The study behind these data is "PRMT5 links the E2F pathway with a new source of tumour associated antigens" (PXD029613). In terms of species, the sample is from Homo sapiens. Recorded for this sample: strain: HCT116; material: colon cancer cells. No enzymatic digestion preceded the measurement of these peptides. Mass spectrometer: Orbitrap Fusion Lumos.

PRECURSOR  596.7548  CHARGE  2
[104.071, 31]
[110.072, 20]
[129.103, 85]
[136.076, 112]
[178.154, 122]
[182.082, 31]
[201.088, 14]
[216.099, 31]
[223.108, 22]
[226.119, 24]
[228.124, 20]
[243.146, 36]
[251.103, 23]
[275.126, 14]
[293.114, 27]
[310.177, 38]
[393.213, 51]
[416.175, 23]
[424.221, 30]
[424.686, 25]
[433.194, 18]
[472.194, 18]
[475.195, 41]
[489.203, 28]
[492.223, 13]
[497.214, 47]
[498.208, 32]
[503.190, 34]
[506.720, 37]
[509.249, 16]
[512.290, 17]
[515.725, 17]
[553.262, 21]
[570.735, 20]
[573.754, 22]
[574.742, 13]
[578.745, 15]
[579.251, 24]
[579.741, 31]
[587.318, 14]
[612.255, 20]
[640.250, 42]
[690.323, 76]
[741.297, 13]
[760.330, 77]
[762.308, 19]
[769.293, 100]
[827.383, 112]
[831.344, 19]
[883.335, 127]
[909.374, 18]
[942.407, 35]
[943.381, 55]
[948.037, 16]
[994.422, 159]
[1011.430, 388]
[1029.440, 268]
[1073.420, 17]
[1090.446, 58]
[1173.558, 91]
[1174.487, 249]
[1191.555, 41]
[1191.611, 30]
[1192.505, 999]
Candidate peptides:
1. YSDHHENKY (confidence 0.99)
Modifications: none
Monoisotopic mass: 1191.4945 Da
Precursor error: +0.5 ppm
Precursor neutral mass: 1191.495 Da
Order taken from the database: none
Fragment annotation: precursor 1192.505, b8 1011.430, y8 1029.440, b7 883.335, y6 827.383, imm(Y) 136.076, b6 769.293, y5 690.323, b8-H2O++ 497.214, b5 640.250, a4 475.195, y2 310.177, y7 942.407, b4 503.190, y1 182.082, y3 424.221, b2 251.103, a2 223.108, y4 553.262, a5 612.255, imm(H) 110.072, HENK internal 509.249, a6 741.297